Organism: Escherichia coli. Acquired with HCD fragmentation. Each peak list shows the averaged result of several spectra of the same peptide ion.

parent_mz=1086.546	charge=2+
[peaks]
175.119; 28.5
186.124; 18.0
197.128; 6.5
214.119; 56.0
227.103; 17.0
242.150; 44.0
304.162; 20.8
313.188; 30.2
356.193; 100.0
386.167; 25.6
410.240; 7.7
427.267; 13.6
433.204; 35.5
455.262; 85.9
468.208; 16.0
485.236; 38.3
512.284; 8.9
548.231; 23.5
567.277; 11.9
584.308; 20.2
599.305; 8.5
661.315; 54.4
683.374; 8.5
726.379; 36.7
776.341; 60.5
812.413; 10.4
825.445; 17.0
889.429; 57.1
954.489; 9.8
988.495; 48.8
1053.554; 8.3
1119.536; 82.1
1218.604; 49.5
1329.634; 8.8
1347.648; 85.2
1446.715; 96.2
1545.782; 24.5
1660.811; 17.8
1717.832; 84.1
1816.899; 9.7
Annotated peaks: y_1 at 175.119 | y_2 at 304.162 | y_3 at 433.204 | y_4 at 548.231 | y_5 at 661.315 | y_6 at 776.341 | y_7 at 889.429 | y_8 at 988.495 | y_9 at 1119.536 | y_10 at 1218.604 | y_11 at 1347.648 | y_12 at 1446.715 | y_13 at 1545.782 | y_14 at 1660.811 | y_15 at 1717.832 | y_16 at 1816.899 | b_2 at 242.150 | b_3 at 356.193 | b_4 at 455.262 | b_5 at 512.284 | b_7 at 726.379 | b_8 at 825.445 | b_9 at 954.489 | b_10 at 1053.554 | y_11-H2O at 1329.634 | a_4 at 427.267 | VN-CO internal at 186.124 | VN internal at 214.119 | VNV internal at 313.188 | NVGD internal at 386.167
Ranked matches: {"[Carbamyl]-VVNVGDVVEVMVLDIDEER": "high"}
Modifications: carbamylation on the N-terminus; Bond coverage: 17 of 18; Protein match: Small ribosomal subunit protein bS1 (rpsA, P0AG67)